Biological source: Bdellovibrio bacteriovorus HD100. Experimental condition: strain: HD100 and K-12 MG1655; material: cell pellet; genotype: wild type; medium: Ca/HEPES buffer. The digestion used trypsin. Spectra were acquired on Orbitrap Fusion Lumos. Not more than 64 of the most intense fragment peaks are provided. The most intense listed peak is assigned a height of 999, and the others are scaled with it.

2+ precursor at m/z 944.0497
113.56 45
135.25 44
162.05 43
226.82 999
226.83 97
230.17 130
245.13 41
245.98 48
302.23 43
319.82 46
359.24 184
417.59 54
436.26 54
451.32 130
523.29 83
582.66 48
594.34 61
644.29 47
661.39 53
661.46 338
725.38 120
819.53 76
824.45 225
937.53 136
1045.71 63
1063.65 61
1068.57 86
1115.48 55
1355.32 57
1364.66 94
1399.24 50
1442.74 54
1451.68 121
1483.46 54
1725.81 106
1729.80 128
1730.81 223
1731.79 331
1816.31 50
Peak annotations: y1 +K[+304.2071] (451.32), y3 +PL (661.46), y5 +SA (819.53), y7 +LM (1063.65), b3 +[+304.2071]-STT (594.34), b4 +M (725.38), b5 +V (824.45), b6 +L (937.53), b7 +M (1068.57)
Possible peptides:
- [+304.2071]-STTMVLMSAPLK[+304.2071] | firm
Modified residues: a TMTpro tag on the N-terminus and a TMTpro tag on K12
Theoretical neutral mass: 1886.0866 Da
Explained intensity: 26%
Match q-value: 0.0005
Organism: Bdellovibrio bacteriovorus
Observed mass: 1886.085 Da